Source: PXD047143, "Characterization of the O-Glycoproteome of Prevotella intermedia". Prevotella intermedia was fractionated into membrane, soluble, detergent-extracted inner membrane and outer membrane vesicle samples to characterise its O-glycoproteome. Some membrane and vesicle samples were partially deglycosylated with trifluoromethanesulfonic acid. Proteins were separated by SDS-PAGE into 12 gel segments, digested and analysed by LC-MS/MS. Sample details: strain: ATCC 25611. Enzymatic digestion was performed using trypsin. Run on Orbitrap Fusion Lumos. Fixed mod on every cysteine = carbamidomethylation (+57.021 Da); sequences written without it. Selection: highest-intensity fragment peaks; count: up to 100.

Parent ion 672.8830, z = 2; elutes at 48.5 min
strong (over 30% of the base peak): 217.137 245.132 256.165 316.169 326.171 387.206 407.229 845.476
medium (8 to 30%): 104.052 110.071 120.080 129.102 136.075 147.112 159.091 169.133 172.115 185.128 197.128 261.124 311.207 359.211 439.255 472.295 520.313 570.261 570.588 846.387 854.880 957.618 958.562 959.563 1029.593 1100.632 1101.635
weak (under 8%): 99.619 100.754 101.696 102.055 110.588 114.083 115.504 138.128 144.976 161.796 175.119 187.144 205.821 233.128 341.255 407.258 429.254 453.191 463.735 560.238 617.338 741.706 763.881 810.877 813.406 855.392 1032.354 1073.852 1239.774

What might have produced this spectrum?
MLAAIPVEIPYK
Confidence in the match: 0.99

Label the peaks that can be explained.
* 147.112 = y1 +K
* 407.229 = y3 +PY
* 520.313 = y4 +I
* 845.476 = y7 +PVE
* 958.562 = y8 +I
* 1029.593 = y9 +A
* 1100.632 = y10 +A
* 245.132 = b2 +ML
* 316.169 = b3 +A
* 387.206 = b4 +A
* 129.102 = y1-H2O
* 217.137 = a2
* 359.211 = a4
* 169.133 = internal PV-CO
* 185.128 = internal LA
* 197.128 = internal PV
* 233.128 = internal PY-CO
* 256.165 = internal LAA
* 261.124 = internal PY
* 326.171 = internal PVE
* 439.255 = internal IPVE
* 102.055 = imm. E
* 104.052 = imm. M
* 136.075 = imm. Y
* 959.563 = y8 isotope
* 1101.635 = y10 isotope

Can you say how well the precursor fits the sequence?
The theoretical m/z is 672.8834, which gives an error of -0.6 ppm.

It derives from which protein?
Replication protein RepB (CLI71_07555, A0A2A6EDW9), residues 130 to 141; it is shared, with other genes numbering 4.